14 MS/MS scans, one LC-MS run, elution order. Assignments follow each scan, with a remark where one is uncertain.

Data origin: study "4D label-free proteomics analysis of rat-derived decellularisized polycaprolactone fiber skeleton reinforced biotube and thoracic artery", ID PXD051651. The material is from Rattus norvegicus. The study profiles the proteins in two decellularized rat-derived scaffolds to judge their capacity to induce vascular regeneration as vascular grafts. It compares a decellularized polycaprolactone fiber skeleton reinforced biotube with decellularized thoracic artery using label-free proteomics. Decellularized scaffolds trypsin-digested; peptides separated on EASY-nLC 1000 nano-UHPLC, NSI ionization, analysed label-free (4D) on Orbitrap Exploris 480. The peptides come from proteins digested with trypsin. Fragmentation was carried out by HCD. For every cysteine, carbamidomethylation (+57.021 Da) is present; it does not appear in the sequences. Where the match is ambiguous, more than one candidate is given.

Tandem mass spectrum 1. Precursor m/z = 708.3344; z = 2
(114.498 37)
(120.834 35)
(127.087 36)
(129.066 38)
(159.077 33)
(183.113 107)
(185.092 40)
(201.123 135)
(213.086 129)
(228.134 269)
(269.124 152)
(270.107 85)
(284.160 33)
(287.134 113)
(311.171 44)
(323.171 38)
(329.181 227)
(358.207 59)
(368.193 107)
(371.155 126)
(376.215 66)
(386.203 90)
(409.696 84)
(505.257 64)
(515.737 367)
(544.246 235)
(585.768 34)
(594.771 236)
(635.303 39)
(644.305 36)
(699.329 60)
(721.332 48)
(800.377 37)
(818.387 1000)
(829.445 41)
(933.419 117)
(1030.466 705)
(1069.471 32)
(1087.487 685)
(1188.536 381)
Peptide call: GAVTGPDPSEEAGTK
Match probability: 99%
Alternatives: none close
Precursor error: -2.4 ppm
Explained intensity: 92%
Protein match: Protein-glutamine gamma-glutamyltransferase 2 (Tgm2, Q9WVJ6)
Cleavage: one end was not made by the enzyme
Peak labels: 818.387 -> y8+, 1030.466 -> y10+, 1087.487 -> y11+, 1188.536 -> y12+, 515.737 -> y10++, 228.134 -> b3+, 594.771 -> y12++, 544.246 -> y11++, 329.181 -> b4+, 201.123 -> int VT, 213.086 -> int PD, 371.155 -> int TGPD, 933.419 -> y9+, 183.113 -> int VT-H2O, 368.193 -> b5-H2O+, 386.203 -> b5+, 270.107 -> int GPD, 409.696 -> y8++, 376.215 -> y4+, 505.257 -> y5+, 699.329 -> parent-H2O++, 358.207 -> y4-H2O+, 721.332 -> y7+, 311.171 -> b4-H2O+, 185.092 -> int PS, 635.303 -> y13-H2O++, 129.066 -> b2+, 800.377 -> y8-H2O+, 644.305 -> y13++, 585.768 -> y12-H2O++, 159.077 -> int TG, 1069.471 -> y11-H2O+

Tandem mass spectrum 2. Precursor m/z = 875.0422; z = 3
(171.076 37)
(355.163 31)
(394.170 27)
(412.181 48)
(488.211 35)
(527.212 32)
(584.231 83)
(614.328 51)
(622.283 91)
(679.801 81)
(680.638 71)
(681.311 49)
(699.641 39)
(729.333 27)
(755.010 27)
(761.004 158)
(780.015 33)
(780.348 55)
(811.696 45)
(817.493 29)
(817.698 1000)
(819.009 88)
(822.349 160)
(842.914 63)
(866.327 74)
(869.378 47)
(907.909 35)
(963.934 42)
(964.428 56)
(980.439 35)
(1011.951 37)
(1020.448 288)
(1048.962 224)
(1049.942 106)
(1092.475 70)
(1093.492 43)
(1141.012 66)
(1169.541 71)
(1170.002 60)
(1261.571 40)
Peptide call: GDP[+15.9949]GPSGP[+15.9949]P[+15.9949]GLP[+15.9949]GDDGERGDDGEVGPR
Match probability: 35%
Alternatives: none close
Peak labels: 817.698 -> y25+++, 1020.448 -> y20++, 1048.962 -> y21++, 822.349 -> y16++, 622.283 -> y12++, 584.231 -> b7+, 679.801 -> y13++, 1169.541 -> y11-NH3+, 1092.475 -> y22++, 1141.012 -> y23++, 964.428 -> y19++ iso1, 780.348 -> y24+++ iso1, 614.328 -> y6+, 412.181 -> int P[+15.9949]GPSG, 869.378 -> parent-NH3+++, 1093.492 -> b12+, 963.934 -> y19++, 1011.951 -> y20-NH3++, 980.439 -> b11+, 780.015 -> y24+++, 527.212 -> b6+, 355.163 -> int P[+15.9949]GPS

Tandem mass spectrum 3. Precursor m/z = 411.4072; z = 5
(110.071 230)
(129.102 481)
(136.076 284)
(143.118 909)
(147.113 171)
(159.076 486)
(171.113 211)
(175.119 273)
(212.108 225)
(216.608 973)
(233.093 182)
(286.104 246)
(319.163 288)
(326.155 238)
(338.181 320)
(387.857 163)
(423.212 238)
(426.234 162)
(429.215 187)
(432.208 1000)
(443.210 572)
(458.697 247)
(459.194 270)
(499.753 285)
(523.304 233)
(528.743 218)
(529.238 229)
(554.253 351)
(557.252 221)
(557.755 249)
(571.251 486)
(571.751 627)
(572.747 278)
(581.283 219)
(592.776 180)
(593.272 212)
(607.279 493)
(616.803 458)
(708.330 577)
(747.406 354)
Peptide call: RHEMPPHIYAITDT[-18.0106]AYR
Match probability: 55%
Alternatives: RHEMPPHIYAITD[-18.0106]TAYR, 30%
The peaks do not settle the modification site.
Protein match: Myosin-9 (Myh9, Q62812)
Peak labels under the best match: 708.330 -> y6+, 443.210 -> b7++, 607.279 -> y5+, 616.803 -> b10++, 554.253 -> b4+, 338.181 -> y2+, 499.753 -> b8++, 136.076 -> immonium Y, 175.119 -> y1+, 423.212 -> b3+, 326.155 -> b5++, 110.071 -> immonium H, 212.108 -> b3++, 581.283 -> b9++, 387.857 -> b9+++

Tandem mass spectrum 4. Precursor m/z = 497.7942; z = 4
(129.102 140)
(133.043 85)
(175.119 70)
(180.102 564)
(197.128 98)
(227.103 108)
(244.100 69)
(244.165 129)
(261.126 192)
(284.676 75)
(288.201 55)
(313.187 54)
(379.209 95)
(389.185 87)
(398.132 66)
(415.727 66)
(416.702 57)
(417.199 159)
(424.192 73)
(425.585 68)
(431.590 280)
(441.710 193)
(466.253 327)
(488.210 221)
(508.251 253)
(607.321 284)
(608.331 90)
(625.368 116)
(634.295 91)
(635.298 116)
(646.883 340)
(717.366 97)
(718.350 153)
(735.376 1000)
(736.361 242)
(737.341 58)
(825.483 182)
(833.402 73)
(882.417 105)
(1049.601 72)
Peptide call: QLVVQGAPELKPNEIKPK
Match probability: 60%
Alternatives: none close
Peak labels: 646.883 -> y11++, 431.590 -> y11+++, 825.483 -> y7+, 129.102 -> y1-H2O+, 244.165 -> y2+, 625.368 -> b6+

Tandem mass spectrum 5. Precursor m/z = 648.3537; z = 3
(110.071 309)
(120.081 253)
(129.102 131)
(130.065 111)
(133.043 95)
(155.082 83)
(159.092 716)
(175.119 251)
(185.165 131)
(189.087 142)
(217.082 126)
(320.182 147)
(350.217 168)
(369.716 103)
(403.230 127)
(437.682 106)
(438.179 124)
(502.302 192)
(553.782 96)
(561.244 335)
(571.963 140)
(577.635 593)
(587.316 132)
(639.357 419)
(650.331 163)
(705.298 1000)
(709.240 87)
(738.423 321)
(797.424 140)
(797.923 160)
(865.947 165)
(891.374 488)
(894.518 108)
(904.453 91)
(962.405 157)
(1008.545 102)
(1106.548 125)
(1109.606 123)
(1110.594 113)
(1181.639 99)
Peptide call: VIHGN[+0.9840]QIATNGVVHVIDR
Match probability: 70%
Alternatives: VIHGNQIATN[+0.9840]GVVHVIDR, 15%; VIHGNQ[+0.9840]IATNGVVHVIDR, 10%
The peaks do not settle the modification site.
Peak labels under the best match: 577.635 -> y16+++, 639.357 -> y5+, 738.423 -> y6+, 110.071 -> immonium H, 175.119 -> y1+, 502.302 -> y4+, 350.217 -> b3+, 865.947 -> y16++, 650.331 -> b6+, 797.923 -> y15++ iso1, 320.182 -> y5++, 797.424 -> y15++, 185.165 -> a2+, 403.230 -> y3+, 1106.548 -> b11+, 1109.606 -> y10+, 894.518 -> y8+, 369.716 -> y6++, 1008.545 -> y9+, 553.782 -> b11++

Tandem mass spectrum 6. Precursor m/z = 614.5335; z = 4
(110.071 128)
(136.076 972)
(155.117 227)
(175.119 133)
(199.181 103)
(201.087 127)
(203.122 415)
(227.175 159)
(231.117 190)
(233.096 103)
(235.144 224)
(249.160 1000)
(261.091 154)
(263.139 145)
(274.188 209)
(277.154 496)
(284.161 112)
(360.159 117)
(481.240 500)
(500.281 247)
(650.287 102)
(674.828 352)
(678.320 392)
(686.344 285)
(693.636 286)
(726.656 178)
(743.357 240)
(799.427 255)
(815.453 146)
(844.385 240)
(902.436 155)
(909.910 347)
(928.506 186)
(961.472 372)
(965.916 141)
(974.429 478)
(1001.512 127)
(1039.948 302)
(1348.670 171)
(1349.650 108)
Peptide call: LYVMEMSDHPGEHELGEPEVR isolated at M+1
Match probability: 99%
Alternatives: none close
Explained intensity: 72%
Protein match: Carboxypeptidase X (M14 family), member 1 (Cpxm1, D3ZW78)
Peak labels: 249.160 -> a2+, 136.076 -> immonium Y, 277.154 -> b2+, 974.429 -> y17++, 203.122 -> int VM-CO, 674.828 -> y12++, 909.910 -> y16++, 1039.948 -> y18++, 693.636 -> y18+++, 686.344 -> y6+, 799.427 -> y7+, 500.281 -> y4+, 743.357 -> y13++, 844.385 -> y15++, 235.144 -> int YV-CO, 274.188 -> y2+, 231.117 -> int VM, 726.656 -> y19+++, 261.091 -> int ME, 263.139 -> int YV, 965.916 -> y17-NH3++, 175.119 -> y1+, 110.071 -> immonium H, 360.159 -> int VME, 233.096 -> int ME-CO

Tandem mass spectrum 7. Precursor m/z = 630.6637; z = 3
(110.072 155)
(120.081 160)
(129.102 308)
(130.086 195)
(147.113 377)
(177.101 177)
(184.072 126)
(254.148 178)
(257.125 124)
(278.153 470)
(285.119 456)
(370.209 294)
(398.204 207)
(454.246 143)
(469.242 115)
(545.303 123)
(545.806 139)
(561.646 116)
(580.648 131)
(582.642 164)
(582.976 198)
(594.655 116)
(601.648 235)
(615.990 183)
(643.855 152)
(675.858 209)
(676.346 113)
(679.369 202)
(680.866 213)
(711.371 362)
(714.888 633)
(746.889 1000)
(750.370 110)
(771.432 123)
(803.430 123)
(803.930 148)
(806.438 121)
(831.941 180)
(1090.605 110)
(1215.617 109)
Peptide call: SGT[-18.0106]GIAAM[+15.9949]SVMRPELIMK
Match probability: 15%
Alternatives: SGT[-18.0106]GIAAMSVM[+15.9949]RPELIMK, 10%; S[-18.0106]GTGIAAMSVM[+15.9949]RPELIMK, 10%
The peaks do not settle the modification site.
Peak labels under the best match: 746.889 -> y13++, 714.888 -> y13-CH4SO++, 278.153 -> y2+, 285.119 -> b4+, 147.113 -> y1+, 711.371 -> y12++, 129.102 -> y1-H2O+, 370.209 -> a5+, 601.648 -> y17+++, 675.858 -> y11++, 398.204 -> b5+, 679.369 -> y12-CH4SO++, 582.976 -> y16+++ iso1, 130.086 -> y1-NH3+, 831.941 -> y15++, 254.148 -> int T[-18.0106]GI, 582.642 -> y16+++, 643.855 -> y11-CH4SO++, 803.930 -> y14++ iso1, 257.125 -> a4+, 771.432 -> y14-CH4SO++, 803.430 -> y14++, 469.242 -> b6+, 750.370 -> b15++

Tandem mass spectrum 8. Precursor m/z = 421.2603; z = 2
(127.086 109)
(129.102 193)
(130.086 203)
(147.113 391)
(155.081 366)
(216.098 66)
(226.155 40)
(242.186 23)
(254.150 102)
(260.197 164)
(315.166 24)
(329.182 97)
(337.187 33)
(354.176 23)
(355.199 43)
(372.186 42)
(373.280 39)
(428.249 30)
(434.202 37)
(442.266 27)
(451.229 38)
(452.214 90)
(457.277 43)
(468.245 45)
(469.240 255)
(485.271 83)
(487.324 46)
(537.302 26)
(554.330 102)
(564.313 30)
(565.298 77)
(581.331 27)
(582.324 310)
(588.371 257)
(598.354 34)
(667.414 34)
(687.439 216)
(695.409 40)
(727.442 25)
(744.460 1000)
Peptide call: PGVTNILK
Match probability: 99%
Alternatives: none close
Precursor error: -1.0 ppm
Explained intensity: 93%
Cleavage: one end was not made by the enzyme
Peak labels: 744.460 -> y7+, 147.113 -> y1+, 155.081 -> b2+, 582.324 -> b6+, 588.371 -> y5+, 469.240 -> b5+, 687.439 -> y6+, 130.086 -> y1-NH3+, 129.102 -> y1-H2O+, 260.197 -> y2+, 127.086 -> a2+, 554.330 -> a6+, 254.150 -> b3+, 329.182 -> int TNI, 452.214 -> b5-NH3+, 565.298 -> b6-NH3+, 216.098 -> int TN, 487.324 -> y4+, 355.199 -> b4+, 372.186 -> int GVTN, 695.409 -> b7+, 226.155 -> a3+, 373.280 -> y3+, 451.229 -> b5-H2O+, 667.414 -> a7+, 337.187 -> b4-H2O+, 428.249 -> int VTNI, 564.313 -> b6-H2O+, 442.266 -> int TNIL, 315.166 -> int VTN, 242.186 -> y2-H2O+

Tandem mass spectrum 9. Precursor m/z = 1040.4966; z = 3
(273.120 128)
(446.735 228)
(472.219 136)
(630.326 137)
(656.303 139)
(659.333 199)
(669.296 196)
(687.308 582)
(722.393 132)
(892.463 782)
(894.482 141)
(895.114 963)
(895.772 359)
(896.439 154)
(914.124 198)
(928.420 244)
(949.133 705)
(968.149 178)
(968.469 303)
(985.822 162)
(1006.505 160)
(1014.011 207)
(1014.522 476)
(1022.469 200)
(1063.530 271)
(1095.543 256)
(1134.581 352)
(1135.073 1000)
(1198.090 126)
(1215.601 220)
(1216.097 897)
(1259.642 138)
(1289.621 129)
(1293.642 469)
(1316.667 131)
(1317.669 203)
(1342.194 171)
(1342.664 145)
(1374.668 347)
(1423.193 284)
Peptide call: no peptide assigned

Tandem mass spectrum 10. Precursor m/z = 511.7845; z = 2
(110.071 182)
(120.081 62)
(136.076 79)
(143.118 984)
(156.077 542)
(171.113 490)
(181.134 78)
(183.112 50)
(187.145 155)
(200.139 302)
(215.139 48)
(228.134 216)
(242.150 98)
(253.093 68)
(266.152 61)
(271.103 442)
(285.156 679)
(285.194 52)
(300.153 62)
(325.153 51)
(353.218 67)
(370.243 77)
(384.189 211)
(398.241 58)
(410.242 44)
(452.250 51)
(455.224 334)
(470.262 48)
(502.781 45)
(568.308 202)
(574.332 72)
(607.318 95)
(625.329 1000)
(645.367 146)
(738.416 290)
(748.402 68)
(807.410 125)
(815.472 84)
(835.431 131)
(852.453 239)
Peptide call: GLNLGLALDH
Match probability: 99%
Alternatives: none close
Precursor error: -1.2 ppm
Explained intensity: 83%
Cleavage: one end was not made by the enzyme
Peak labels: 625.329 -> y6+, 143.118 -> a2+, 285.156 -> b3+, 156.077 -> y1+, 171.113 -> b2+, 271.103 -> y2+, 455.224 -> y4+, 200.139 -> int LN-CO, 738.416 -> y7+, 852.453 -> y8+, 228.134 -> int LN, 384.189 -> y3+, 568.308 -> y5+, 110.071 -> immonium H, 835.431 -> y8-NH3+, 242.150 -> int GLA, 607.318 -> y6-H2O+, 370.243 -> a4+, 253.093 -> y2-H2O+, 300.153 -> int ALD, 398.241 -> b4+, 502.781 -> parent-H2O++

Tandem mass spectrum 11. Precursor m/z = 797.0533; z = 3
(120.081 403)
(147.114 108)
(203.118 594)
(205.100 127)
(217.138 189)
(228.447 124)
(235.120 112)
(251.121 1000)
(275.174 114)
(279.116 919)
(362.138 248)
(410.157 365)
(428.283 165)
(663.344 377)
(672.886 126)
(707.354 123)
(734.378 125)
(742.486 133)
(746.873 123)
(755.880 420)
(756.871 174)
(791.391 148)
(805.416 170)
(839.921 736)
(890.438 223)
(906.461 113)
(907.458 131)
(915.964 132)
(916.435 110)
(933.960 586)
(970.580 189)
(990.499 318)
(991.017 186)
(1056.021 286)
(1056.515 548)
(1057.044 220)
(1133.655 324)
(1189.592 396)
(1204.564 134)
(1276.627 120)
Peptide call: FMMISTPAPHSPWTAAPQYQK
Match probability: 99%
Alternatives: none close
Precursor error: -0.6 ppm
Explained intensity: 70%
Cleavage: one end was not made by the enzyme
Peak labels: 251.121 -> a2+, 279.116 -> b2+, 839.921 -> y15++, 933.960 -> y17++, 1056.515 -> y19++ iso1, 755.880 -> y13++, 120.081 -> immonium F, 1189.592 -> y10+, 663.344 -> y5+, 410.157 -> b3+, 990.499 -> y18++, 1056.021 -> y19++, 890.438 -> y16++, 805.416 -> y7+, 791.391 -> y14++, 734.378 -> y6+, 707.354 -> y12++, 746.873 -> y13-H2O++, 1276.627 -> y11+, 275.174 -> y2+, 906.461 -> y8+, 235.120 -> int PH, 147.114 -> y1+

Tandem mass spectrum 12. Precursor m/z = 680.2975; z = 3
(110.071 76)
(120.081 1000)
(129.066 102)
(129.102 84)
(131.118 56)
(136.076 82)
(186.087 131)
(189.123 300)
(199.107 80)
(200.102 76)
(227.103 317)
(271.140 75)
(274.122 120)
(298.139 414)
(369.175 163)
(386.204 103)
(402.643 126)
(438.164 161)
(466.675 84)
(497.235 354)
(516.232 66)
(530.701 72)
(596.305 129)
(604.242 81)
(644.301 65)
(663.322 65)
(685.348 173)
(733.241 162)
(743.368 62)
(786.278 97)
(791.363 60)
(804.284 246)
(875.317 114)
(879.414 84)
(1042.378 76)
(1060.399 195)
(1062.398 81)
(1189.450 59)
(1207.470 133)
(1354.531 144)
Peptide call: LCGGDDDAAGQFFPEAAQVA
Match probability: 90%
Alternatives: none close
Precursor error: -1.5 ppm
Explained intensity: 77%
Cleavage: one end was not made by the enzyme
Peak labels: 120.081 -> immonium F, 298.139 -> int PEA, 497.235 -> int PEAAQ, 227.103 -> int PE, 189.123 -> y2+, 804.284 -> b8+, 1060.399 -> b11+, 685.348 -> y7+, 369.175 -> int PEAA, 733.241 -> b7+, 1354.531 -> b13+, 1207.470 -> b12+, 186.087 -> int GQ, 596.305 -> int PEAAQV, 274.122 -> b2+, 875.317 -> b9+, 129.066 -> int AG, 786.278 -> b8-H2O+, 199.107 -> int PE-CO, 200.102 -> int AQ, 1042.378 -> b11-H2O+, 271.140 -> int AAQ, 1189.450 -> b12-H2O+

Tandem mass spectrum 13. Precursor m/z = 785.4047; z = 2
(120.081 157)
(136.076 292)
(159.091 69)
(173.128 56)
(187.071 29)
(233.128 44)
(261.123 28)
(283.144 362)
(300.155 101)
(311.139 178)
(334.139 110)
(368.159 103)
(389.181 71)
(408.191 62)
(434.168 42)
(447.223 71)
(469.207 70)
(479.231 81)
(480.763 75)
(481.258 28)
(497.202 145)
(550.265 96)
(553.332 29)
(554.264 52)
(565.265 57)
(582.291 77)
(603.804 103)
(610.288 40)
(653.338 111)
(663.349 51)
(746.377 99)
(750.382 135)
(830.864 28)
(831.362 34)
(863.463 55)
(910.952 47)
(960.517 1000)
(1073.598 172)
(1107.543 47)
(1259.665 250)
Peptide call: YFGELPLSLAACTK
Match probability: 99%
Alternatives: none close
Precursor error: +2.5 ppm
Explained intensity: 80%
Protein match: Transient receptor potential cation channel subfamily V member 2 (Trpv2, Q9WUD2)
Cleavage: one end was not made by the enzyme
Peak labels: 960.517 -> y9+, 283.144 -> a2+, 136.076 -> immonium Y, 1259.665 -> y12+, 311.139 -> b2+, 1073.598 -> y10+, 120.081 -> immonium F, 497.202 -> b4+, 750.382 -> y7+, 334.139 -> int FGE, 368.159 -> b3+, 300.155 -> int GEL, 550.265 -> y5+, 479.231 -> y4+, 582.291 -> a5+, 480.763 -> y9++, 447.223 -> int FGEL, 469.207 -> a4+, 408.191 -> y3+, 863.463 -> y8+, 663.349 -> y6+, 610.288 -> b5+, 553.332 -> int PLSLAA, 187.071 -> int GE

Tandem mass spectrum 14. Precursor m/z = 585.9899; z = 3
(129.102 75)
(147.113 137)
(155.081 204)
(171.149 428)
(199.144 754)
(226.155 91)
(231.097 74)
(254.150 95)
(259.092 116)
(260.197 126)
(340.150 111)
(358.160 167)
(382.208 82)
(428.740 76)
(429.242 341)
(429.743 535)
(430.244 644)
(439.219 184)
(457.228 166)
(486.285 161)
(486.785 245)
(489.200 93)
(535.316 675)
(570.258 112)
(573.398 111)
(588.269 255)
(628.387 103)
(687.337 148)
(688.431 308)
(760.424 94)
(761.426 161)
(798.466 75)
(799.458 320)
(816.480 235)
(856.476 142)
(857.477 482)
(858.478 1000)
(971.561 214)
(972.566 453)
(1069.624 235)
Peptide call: EEVVMVPGVQN[+0.9840]SLLLK
Match probability: 98%
Alternatives: none close
Precursor error: -0.5 ppm
Explained intensity: 56%
Protein match: Collagen alpha-1(XIV) chain (Col14a1, A6HRH1)
Peak labels: 199.144 -> int VV, 535.316 -> y10++, 972.566 -> y9+, 171.149 -> int VV-CO, 799.458 -> y7-NH3+, 588.269 -> b5+, 486.785 -> y9++, 816.480 -> y7+, 1069.624 -> y10+, 155.081 -> int PG, 439.219 -> b4-H2O+, 358.160 -> b3+, 457.228 -> b4+, 687.337 -> b6+, 147.113 -> y1+, 260.197 -> y2+, 259.092 -> b2+, 570.258 -> b5-H2O+, 340.150 -> b3-H2O+, 573.398 -> y5+, 254.150 -> int VPG, 382.208 -> int PGVQ, 798.466 -> y7-H2O+, 129.102 -> y1-H2O+, 231.097 -> a2+